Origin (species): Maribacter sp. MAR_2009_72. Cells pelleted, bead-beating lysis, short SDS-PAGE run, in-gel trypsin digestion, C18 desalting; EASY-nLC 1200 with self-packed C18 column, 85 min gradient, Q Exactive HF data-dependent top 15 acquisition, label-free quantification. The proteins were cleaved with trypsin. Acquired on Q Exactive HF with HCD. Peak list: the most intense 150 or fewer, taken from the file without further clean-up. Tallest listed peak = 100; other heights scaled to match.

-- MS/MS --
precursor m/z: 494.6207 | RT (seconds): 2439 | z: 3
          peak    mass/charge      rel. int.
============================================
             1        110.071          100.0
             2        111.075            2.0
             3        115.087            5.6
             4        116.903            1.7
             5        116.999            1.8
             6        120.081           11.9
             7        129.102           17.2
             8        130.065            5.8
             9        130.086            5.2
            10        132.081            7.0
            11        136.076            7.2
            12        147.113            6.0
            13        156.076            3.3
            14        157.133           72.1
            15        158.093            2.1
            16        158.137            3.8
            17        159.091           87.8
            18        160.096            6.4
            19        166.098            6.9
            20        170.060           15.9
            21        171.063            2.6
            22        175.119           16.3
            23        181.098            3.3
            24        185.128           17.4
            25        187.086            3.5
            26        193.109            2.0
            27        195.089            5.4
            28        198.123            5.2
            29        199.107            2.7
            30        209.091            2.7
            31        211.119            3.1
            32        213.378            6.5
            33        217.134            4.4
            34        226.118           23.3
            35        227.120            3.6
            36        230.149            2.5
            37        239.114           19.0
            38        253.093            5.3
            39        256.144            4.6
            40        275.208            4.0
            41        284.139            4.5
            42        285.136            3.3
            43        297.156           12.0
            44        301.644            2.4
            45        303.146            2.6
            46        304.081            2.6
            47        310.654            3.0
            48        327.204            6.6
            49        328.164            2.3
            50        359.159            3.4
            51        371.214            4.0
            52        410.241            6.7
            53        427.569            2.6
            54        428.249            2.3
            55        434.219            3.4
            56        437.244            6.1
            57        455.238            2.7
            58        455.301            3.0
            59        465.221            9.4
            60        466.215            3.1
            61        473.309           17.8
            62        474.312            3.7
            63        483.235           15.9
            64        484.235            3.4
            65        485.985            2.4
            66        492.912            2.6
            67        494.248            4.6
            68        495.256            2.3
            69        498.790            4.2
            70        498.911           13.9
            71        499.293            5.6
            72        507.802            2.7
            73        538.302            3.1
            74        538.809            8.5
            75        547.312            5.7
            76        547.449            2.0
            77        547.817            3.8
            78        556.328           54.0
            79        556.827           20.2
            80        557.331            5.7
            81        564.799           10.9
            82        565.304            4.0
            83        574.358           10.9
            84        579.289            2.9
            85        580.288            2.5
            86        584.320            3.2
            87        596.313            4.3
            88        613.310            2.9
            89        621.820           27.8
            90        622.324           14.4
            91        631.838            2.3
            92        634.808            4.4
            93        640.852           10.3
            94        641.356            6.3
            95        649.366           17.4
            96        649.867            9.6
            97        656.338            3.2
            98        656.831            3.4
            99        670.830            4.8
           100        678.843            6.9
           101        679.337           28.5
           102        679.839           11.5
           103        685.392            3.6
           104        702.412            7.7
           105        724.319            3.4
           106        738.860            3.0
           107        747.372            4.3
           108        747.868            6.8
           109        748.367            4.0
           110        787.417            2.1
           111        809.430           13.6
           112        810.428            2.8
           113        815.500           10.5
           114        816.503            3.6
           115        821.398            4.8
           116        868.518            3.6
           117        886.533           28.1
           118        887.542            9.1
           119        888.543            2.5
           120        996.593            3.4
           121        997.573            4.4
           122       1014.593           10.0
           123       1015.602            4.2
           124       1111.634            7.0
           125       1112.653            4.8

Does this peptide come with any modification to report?
No reportable modification.

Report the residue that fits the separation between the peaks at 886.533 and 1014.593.
Observed 128.060, residue mass 128.059, matched to glutamine (Q).

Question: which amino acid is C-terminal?
Residue: lysine (K).

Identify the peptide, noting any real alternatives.
AIWPQALQTPTKK
Estimated confidence: 99%
Next best: none

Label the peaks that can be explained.
147.113 is y1+, 275.208 is y2+, 473.309 is y4+, 574.358 is y5+, 702.412 is y6+, 815.500 is y7+, 886.533 is y8+, 1014.593 is y9+, 507.802 is y9++, 556.328 is y10++, 649.366 is y11++, 185.128 is b2+, 596.313 is b5+, 129.102 is y1-H2O+, 130.086 is y1-NH3+, 455.301 is y4-H2O+, 685.392 is y6-NH3+, 868.518 is y8-H2O+, 996.593 is y9-H2O+, 997.573 is y9-NH3+, 499.293 is y9-NH3++, 640.852 is y11-NH3++, 579.289 is b5-NH3+, 157.133 is a2+, 181.098 is internal TP-H2O, 198.123 is internal PQ-CO, 199.107 is internal TP, 226.118 is internal PQ, 230.149 is internal TK, 256.144 is internal WP-CO, 284.139 is internal WP, 297.156 is internal PQA, 327.204 is internal PTK, 410.241 is internal PQAL, 428.249 is internal TPTK, 483.235 is internal WPQA, 538.302 is internal PQALQ, 159.091 is Imm-W, 158.137 is a2+ iso1, 160.096 is Imm-W iso1, 227.120 is internal PQ iso1, 474.312 is y4+ iso1, 484.235 is internal WPQA iso1, 556.827 is y10++ iso1, 557.331 is y10++ iso2, 641.356 is y11-NH3++ iso1, 649.867 is y11++ iso1, 816.503 is y7+ iso1, 887.542 is y8+ iso1, 888.543 is y8+ iso2, 1015.602 is y9+ iso1